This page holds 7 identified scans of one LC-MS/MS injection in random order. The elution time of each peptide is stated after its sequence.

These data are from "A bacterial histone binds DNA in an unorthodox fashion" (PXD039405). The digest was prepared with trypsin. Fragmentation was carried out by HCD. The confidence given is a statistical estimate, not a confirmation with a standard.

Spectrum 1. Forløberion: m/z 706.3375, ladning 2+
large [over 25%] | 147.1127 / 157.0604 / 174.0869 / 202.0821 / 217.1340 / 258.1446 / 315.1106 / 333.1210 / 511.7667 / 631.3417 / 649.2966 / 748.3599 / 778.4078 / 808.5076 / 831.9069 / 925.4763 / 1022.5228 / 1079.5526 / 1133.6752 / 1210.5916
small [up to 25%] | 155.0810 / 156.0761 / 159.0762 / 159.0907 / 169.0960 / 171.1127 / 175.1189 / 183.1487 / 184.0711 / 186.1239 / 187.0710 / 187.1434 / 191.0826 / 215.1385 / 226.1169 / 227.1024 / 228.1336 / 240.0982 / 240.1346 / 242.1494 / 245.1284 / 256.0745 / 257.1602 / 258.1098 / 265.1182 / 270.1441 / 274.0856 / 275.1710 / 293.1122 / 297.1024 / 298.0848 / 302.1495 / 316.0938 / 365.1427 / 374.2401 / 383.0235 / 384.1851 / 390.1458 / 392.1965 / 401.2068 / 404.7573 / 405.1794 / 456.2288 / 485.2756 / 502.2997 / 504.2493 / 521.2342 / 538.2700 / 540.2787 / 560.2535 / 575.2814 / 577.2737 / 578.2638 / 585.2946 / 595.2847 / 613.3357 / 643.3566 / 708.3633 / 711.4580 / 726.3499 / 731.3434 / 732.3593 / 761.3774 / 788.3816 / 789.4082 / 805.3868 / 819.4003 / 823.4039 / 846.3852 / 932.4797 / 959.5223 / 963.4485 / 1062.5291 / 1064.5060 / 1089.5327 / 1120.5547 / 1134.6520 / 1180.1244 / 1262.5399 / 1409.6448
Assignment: NSMGPFFEQVQK, 99%
Interpreted peaks: 147.1127 = y1; 275.1710 = y2; 374.2401 = y3; 502.2997 = y4; 631.3417 = y5; 778.4078 = y6; 925.4763 = y7; 1022.5228 = y8; 511.7667 = y8^2; 1079.5526 = y9; 540.2787 = y9^2; 1210.5916 = y10; 202.0821 = b2; 333.1210 = b3; 390.1458 = b4; 257.1602 = y2-18; 258.1446 = y2-17; 485.2756 = y4-17; 613.3357 = y5-18; 761.3774 = y6-17; 1062.5291 = y9-17; 184.0711 = b2-18; 315.1106 = b3-18; 316.0938 = b3-17; 174.0869 = a2; 155.0810 = GP internal; 217.1340 = PF-28 internal; 228.1336 = QV internal; 240.0982 = EQ-18 internal; 245.1284 = PF internal; 258.1098 = EQ internal; 302.1495 = GPF internal; 392.1965 = PFF internal; 405.1794 = FEQ internal; 649.2966 = PFFEQ internal
RT (min): 100.0

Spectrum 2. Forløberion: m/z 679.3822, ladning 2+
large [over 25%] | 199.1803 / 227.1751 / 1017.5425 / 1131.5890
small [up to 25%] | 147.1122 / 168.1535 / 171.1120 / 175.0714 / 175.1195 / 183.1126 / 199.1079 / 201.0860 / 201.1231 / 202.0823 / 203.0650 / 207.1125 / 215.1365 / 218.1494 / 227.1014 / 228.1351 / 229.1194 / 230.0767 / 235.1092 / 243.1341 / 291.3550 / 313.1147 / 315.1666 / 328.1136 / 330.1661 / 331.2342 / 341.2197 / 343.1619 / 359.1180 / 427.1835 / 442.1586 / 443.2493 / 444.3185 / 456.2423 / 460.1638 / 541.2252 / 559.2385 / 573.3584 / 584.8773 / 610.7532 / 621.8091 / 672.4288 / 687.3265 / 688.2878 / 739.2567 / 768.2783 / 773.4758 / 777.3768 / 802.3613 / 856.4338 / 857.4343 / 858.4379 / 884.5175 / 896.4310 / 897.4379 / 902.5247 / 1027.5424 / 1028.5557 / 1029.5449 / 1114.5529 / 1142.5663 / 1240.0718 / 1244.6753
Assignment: ILNDETVELLAK, 85% or IINDETVEILAK, 10%
I/L variants: identical fragment masses.
Interpreted peaks (top candidate): 147.1122 = y1; 218.1494 = y2; 331.2342 = y3; 444.3185 = y4; 573.3584 = y5; 672.4288 = y6; 773.4758 = y7; 902.5247 = y8; 1017.5425 = y9; 1131.5890 = y10; 1244.6753 = y11; 227.1751 = b2; 341.2197 = b3; 456.2423 = b4; 1027.5424 = b9; 201.1231 = y2-17; 884.5175 = y8-18; 443.2493 = y8-17^2; 1114.5529 = y10-17; 896.4310 = b8-18; 199.1803 = a2; 202.0823 = ND-28 internal; 228.1351 = LN internal; 229.1194 = VE internal; 230.0767 = ND internal; 243.1341 = EL internal; 330.1661 = ETV internal; 343.1619 = LND internal; 359.1180 = NDE internal; 460.1638 = NDET internal; 897.4379 = b8-18+i
RT (min): 109.0

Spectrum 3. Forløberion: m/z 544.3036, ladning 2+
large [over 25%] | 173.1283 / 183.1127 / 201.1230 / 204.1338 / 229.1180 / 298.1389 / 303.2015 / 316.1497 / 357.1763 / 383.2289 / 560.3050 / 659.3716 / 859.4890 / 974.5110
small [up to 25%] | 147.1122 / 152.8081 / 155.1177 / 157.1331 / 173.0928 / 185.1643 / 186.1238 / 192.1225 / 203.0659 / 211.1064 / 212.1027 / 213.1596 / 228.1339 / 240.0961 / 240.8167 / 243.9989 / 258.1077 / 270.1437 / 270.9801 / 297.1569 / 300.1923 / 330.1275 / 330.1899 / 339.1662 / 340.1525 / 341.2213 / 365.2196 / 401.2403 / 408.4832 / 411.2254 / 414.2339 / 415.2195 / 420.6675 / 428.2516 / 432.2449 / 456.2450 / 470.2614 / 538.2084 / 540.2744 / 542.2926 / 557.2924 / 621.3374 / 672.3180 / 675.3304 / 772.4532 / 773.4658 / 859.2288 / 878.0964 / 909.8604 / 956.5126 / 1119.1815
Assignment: LDSIVQEVGK, 99%
Interpreted peaks: 147.1122 = y1; 204.1338 = y2; 303.2015 = y3; 432.2449 = y4; 560.3050 = y5; 659.3716 = y6; 330.1899 = y6^2; 772.4532 = y7; 859.4890 = y8; 974.5110 = y9; 229.1180 = b2; 316.1497 = b3; 186.1238 = y2-18; 414.2339 = y4-18; 415.2195 = y4-17; 542.2926 = y5-18; 956.5126 = y9-18; 211.1064 = b2-18; 298.1389 = b3-18; 411.2254 = b4-18; 201.1230 = a2; 185.1643 = IV-28 internal; 203.0659 = DS internal; 213.1596 = IV internal; 228.1339 = VQ internal; 240.0961 = QE-18 internal; 258.1077 = QE internal; 300.1923 = SIV internal; 339.1662 = VQE-18 internal; 357.1763 = VQE internal; 428.2516 = SIVQ internal; 456.2450 = VQEV internal; 470.2614 = IVQE internal
RT (min): 79.0

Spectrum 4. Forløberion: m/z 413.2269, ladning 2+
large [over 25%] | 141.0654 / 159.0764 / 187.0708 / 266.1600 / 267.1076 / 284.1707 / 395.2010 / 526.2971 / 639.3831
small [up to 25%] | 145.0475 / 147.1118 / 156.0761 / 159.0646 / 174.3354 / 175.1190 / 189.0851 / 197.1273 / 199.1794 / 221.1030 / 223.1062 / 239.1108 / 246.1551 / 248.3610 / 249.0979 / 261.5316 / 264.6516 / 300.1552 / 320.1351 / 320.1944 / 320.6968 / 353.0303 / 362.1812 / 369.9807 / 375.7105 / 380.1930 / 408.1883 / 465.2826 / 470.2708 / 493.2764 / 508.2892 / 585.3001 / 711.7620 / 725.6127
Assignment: GELLEHK, 95%
Interpreted peaks: 147.1118 = y1; 284.1707 = y2; 526.2971 = y4; 639.3831 = y5; 320.1944 = y5^2; 187.0708 = b2; 300.1552 = b3; 266.1600 = y2-18; 395.2010 = y3-18; 508.2892 = y4-18; 375.7105 = y6-18^2; 159.0764 = a2; 249.0979 = EH-18 internal; 267.1076 = EH internal; 362.1812 = LEH-18 internal; 380.1930 = LEH internal; 493.2764 = LLEH internal
RT (min): 37.4

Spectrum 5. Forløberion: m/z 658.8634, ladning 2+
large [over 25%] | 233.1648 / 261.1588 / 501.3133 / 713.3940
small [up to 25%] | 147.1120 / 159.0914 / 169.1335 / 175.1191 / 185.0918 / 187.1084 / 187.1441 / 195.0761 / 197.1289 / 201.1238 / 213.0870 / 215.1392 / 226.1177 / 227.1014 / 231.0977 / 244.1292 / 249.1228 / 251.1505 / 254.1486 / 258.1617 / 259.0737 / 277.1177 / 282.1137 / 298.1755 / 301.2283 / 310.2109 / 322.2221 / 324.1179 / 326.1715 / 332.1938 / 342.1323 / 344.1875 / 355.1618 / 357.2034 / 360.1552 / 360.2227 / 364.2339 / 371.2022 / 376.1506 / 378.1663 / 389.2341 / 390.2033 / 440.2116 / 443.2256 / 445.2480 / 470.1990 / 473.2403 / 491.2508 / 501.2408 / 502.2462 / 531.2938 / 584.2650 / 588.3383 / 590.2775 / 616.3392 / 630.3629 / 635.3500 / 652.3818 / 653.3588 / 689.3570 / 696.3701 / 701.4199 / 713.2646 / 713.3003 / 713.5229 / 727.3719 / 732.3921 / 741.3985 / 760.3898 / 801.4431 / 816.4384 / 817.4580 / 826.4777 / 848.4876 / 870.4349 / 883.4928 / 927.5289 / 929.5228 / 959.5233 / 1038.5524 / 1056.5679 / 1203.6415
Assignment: IFETIPDINVR, 99%
Interpreted peaks: 175.1191 = y1; 501.3133 = y4; 616.3392 = y5; 713.3940 = y6; 357.2034 = y6^2; 826.4777 = y7; 927.5289 = y8; 1056.5679 = y9; 1203.6415 = y10; 261.1588 = b2; 390.2033 = b3; 491.2508 = b4; 371.2022 = y3-17; 696.3701 = y6-17; 1038.5524 = y9-18; 473.2403 = b4-18; 233.1648 = a2; 187.1441 = TI-28 internal; 197.1289 = TI-18 internal; 215.1392 = TI internal; 231.0977 = ET internal; 249.1228 = FE-28 internal; 277.1177 = FE internal; 326.1715 = IPD internal; 360.1552 = FET-18 internal; 378.1663 = FET internal; 440.2116 = PDIN internal
Apparently also in the isolation window: DPEQFIEVVNK (2+, m/z 659.34): 147.1120 = y1; 213.0870 = b2; 342.1323 = b3; 360.2227 = y3; 588.3383 = y5; 701.4199 = y6; 848.4876 = y7
RT (min): 117.0

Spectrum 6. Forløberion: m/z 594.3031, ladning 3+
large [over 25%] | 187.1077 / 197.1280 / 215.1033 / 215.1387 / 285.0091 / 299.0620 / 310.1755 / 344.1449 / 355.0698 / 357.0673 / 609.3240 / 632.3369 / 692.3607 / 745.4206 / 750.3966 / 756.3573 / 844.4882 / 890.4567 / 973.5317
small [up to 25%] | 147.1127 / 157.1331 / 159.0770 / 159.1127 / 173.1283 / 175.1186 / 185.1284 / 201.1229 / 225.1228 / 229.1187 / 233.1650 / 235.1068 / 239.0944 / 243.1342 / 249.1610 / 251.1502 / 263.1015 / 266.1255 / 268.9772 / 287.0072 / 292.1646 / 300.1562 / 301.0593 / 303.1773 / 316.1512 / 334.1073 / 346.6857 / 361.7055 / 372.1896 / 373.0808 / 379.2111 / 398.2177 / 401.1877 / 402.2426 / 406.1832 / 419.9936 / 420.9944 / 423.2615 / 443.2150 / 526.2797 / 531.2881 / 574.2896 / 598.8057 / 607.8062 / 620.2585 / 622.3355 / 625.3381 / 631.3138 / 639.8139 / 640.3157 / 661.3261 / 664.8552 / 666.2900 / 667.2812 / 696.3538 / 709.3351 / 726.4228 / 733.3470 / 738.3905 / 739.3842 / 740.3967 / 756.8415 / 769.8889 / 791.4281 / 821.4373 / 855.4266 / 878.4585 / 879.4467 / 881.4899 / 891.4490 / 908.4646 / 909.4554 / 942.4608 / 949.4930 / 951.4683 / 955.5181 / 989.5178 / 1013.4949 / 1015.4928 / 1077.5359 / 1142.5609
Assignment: ELFIHQASVM(+15.99)GEIYK, 99%
Interpreted peaks: 147.1127 = y1; 310.1755 = y2; 423.2615 = y3; 609.3240 = y5; 756.3573 = y6; 855.4266 = y7; 942.4608 = y8; 1013.4949 = y9; 639.8139 = y11^2; 696.3538 = y12^2; 769.8889 = y13^2; 243.1342 = b2; 292.1646 = y2-18; 692.3607 = y6-64; 791.4281 = y7-64; 878.4585 = y8-64; 949.4930 = y9-64; 225.1228 = b2-18; 372.1896 = b3-18; 622.3355 = b5-18; 750.3966 = b6-18; 821.4373 = b7-18; 908.4646 = b8-18; 909.4554 = b8-17; 215.1387 = a2; 300.1562 = GEI internal; 334.1073 = M(+15.99)GE internal; 379.2111 = IHQ internal; 398.2177 = FIH internal; 526.2797 = FIHQ internal; 640.3157 = y11^2+i
RT (min): 89.2

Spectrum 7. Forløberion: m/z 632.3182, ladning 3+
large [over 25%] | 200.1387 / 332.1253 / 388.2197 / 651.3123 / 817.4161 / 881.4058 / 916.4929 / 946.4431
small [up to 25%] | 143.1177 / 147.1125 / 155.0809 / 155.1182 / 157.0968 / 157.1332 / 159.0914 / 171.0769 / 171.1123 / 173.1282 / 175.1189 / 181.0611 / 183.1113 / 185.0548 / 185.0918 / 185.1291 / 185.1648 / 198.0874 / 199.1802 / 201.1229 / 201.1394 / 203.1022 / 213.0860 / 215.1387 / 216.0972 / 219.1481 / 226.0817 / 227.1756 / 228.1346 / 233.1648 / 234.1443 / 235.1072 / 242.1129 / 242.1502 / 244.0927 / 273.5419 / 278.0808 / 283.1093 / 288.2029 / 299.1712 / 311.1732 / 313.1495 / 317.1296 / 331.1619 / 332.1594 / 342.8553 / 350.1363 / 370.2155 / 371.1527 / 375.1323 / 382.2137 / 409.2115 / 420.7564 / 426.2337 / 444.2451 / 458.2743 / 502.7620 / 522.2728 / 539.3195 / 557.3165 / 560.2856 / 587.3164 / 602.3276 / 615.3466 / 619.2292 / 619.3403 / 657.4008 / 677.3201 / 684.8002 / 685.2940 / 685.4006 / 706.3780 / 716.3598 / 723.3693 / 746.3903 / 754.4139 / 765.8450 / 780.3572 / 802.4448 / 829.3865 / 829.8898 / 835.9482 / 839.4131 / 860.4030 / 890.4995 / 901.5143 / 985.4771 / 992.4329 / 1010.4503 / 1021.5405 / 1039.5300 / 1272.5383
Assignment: IGTTAIQSIETEESM(+15.99)IR, 99%
Interpreted peaks: 175.1189 = y1; 288.2029 = y2; 522.2728 = y4; 651.3123 = y5; 780.3572 = y6; 881.4058 = y7; 1010.4503 = y8; 171.1123 = b2; 444.2451 = b5; 458.2743 = y4-64; 587.3164 = y5-64; 716.3598 = y6-64; 946.4431 = y8-64; 992.4329 = y8-18; 426.2337 = b5-18; 539.3195 = b6-18; 754.4139 = b8-18; 143.1177 = a2
RT (min): 109.2